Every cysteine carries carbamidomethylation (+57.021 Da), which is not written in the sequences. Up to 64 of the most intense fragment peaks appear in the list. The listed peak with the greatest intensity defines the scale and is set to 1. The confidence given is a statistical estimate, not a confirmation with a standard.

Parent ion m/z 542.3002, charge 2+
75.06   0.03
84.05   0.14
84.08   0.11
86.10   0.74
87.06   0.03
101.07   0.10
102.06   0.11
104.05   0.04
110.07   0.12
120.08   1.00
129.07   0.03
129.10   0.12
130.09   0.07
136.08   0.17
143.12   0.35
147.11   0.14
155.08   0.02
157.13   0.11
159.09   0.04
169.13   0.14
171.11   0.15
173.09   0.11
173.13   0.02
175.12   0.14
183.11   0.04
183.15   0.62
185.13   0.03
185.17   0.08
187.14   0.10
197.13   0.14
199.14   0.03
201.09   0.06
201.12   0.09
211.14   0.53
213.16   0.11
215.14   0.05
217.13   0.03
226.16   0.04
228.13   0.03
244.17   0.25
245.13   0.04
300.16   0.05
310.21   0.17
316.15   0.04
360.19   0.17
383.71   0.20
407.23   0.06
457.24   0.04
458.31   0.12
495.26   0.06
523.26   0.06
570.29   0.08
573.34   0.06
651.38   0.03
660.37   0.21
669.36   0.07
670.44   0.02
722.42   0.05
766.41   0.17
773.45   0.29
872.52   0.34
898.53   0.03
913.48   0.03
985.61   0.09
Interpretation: GIFPVYYPK - 99%
Error: +5.3 ppm | Precursor neutral mass: 1082.586 Da | Order not fixed by the main ion series: G1-I2
Interpreted peaks: imm(F) = 120.08, imm(L/I) = 86.10, a2 = 143.12, y2 = 244.17, y6 2+ = 383.71, imm(Y) = 136.08, int. PVY = 360.19, y6 = 766.41, b2 = 171.11, int. PV = 197.13, int. PV-CO = 169.13, y1 = 147.11, y1-H2O = 129.10, imm(K-NH3) = 84.08, y4 = 570.29, y1-NH3 = 130.09, y5 = 669.36, y3 = 407.23, int. PVYY = 523.26, int. FP = 245.13, y2-H2O = 226.16, y7 2+ = 457.24, y7 = 913.48, int. FP-CO = 217.13

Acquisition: Peptides were produced with trypsin as the protease. Fragmentation mode: HCD.